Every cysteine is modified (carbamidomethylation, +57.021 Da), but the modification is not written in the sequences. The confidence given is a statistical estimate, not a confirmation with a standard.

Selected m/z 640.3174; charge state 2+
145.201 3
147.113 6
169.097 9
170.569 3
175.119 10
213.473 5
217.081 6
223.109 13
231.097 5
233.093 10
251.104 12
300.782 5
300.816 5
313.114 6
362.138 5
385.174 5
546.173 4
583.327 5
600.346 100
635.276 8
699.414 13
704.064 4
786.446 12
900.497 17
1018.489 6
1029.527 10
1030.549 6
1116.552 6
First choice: YSENSVPVTQR (0.99)
Modified residues: none
Elemental formula: C54H86N16O20
Calculated mass: 1278.6204 Da
Error: -0.1 ppm
Backbone bonds with an ion: 7 of 10
Source protein: RGD1566320 (Predicted) (Smim26, A6K766)
Location: 81-91
Precursor neutral mass: 1278.620 Da
Fragment matches:
- 175.119: y1 +R
- 600.346: y5
- 699.414: y6 +V
- 786.446: y7 +S
- 900.497: y8 +N
- 1029.527: y9 +E
- 1116.552: y10 +S
- 251.104: b2 +YS
- 583.327: y5-NH3
- 233.093: b2-H2O
- 362.138: b3-H2O
- 223.109: a2
- 217.081: int. SE

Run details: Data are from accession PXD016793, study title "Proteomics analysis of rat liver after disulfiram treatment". The specimen is from Rattus norvegicus. Recorded for this sample: strain: Sprague-Dawley; material: liver; treatment: none (standard diet alone); dose: 0 mg/kg body weight; medium: standard diet; time: 12 weeks. The proteins underwent trypsin digestion. How were the spectra acquired? On Q Exactive, using HCD.